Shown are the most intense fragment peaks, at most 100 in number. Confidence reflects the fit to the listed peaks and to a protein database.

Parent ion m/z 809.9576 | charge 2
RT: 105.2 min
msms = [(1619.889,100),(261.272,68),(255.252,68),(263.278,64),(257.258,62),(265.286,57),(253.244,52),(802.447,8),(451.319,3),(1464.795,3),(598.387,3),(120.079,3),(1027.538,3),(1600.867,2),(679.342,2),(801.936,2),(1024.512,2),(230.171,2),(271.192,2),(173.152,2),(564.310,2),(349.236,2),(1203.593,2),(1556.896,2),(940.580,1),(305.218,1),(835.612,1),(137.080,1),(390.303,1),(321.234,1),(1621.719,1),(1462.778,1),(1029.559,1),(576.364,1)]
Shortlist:
- (+304.21)-C(+57.02)VDFQTLK(+304.21) [0.90]
Modifications: a TMTpro tag on the N-terminus, carbamidomethylation on C1 and a TMTpro tag on K8 | Share of listed intensity explained: 2% | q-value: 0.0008 | Neutral mass: 1617.901 Da
Fragment annotation: 451.32: y1+, 120.08: imm(F), 679.34: b3+, 564.31: b2+, 940.58: y5+

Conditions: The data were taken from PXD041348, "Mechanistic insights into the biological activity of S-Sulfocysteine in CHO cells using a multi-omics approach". The sample derives from Cricetulus griseus. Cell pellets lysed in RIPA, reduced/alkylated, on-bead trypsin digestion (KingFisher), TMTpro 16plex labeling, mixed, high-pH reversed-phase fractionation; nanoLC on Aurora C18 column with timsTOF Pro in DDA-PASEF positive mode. Proteins were digested with trypsin. The instrument in this experiment was timsTOF Pro.